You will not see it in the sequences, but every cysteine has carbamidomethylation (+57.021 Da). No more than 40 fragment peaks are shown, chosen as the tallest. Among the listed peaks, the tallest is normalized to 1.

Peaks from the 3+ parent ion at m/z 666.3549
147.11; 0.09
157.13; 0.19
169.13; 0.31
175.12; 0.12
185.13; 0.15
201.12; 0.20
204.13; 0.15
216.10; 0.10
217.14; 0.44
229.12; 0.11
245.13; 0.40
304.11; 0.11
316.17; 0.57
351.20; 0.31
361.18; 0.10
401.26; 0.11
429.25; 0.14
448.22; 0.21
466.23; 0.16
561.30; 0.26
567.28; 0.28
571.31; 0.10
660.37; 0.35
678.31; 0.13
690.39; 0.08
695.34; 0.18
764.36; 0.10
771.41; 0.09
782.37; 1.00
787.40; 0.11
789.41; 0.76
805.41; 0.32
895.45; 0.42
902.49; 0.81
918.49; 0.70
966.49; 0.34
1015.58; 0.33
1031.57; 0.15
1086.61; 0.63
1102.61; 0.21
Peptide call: DLDKVSFLLAISQTDFGK - high, 99%
PTMs: none; Precursor error: -4.4 ppm; Explained intensity: 50%; Bonds covered: 13 of 17; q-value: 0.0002; Source protein: Myosin motor domain-containing protein (pdam_00004233, A0A3M6UH47); Position in protein: 373-390; Residues whose order the peaks leave open: D1-L2, D3-V5, S6-F7
Peak annotations:
782.37: y7
918.49: b8
895.45: y8
966.49: y9
805.41: b7
351.20: y3
567.28: y5
1102.61: b10
448.22: y4-H2O
201.12: a2
157.13: internal LA-CO
695.34: y6
466.23: y4
1031.57: b9
185.13: internal LA
204.13: y2
678.31: y6-NH3
787.40: b7-H2O
229.12: b2
216.10: internal SQ
764.36: y7-H2O
571.31: b5
147.11: y1
Probably mixed in: LMALLEVISGER (2+), giving y1 175.12, b2 245.13, b3 316.17, y3 361.18, b4 429.25, y5 561.30, y6 660.37, y7 789.41, y8 902.49, y9 1015.58, y10 1086.61

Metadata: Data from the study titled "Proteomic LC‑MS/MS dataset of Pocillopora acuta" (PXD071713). The sample analysed here came from Pocillopora acuta. The sample: material: whole larvae (pool of 10); time: stage 4 settler. Digested with trypsin. These are HCD spectra acquired on Q Exactive HF.